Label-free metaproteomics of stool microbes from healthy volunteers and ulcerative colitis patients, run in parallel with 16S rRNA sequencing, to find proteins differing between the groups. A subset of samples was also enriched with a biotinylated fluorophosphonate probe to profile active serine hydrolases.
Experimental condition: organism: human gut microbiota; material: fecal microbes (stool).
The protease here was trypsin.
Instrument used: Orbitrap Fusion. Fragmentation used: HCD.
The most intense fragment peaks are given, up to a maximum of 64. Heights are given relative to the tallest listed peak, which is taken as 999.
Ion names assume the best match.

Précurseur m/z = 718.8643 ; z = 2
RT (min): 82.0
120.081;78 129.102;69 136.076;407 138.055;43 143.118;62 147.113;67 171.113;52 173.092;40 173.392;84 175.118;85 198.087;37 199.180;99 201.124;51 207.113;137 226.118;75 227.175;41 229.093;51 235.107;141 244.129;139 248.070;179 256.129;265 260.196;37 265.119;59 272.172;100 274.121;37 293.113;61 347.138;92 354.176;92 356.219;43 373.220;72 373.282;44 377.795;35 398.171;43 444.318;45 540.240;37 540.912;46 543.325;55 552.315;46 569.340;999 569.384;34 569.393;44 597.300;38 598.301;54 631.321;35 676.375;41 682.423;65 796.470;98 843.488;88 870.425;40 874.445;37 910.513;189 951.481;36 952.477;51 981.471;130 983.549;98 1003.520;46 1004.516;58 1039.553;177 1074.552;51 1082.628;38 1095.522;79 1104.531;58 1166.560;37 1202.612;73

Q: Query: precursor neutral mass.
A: A neutral mass of 1435.714 Da follows from (m/z − 1.00728) × 2.

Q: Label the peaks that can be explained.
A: imm. Y = 136.08, y1 = 175.12, int. VT = 201.12, a2 = 207.11, int. NN = 229.09, b2 = 235.11, int. YE-CO = 265.12, y2 = 272.17, int. YE = 293.11, y3 = 373.22, b3 = 398.17, y5-NH3 = 552.32, y5 = 569.34, y6 = 682.42, y7 = 796.47, y8 = 910.51, y9 = 1039.55, y10 = 1202.61

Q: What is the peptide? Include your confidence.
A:
* YAYENNIPVTPR (confident)

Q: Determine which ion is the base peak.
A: Peak at m/z 569.340, assigned y5: the last 5 residues (PVTPR), charge 1+.

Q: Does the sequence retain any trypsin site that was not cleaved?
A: Missed cleavages: none.

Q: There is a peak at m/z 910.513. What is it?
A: Ion: y8. m/z: 910.513. Corresponds to the last 8 residues (NNIPVTPR), charge 1+.

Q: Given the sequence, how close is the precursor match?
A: A theoretical m/z of 718.8621 puts the error at +3.1 ppm.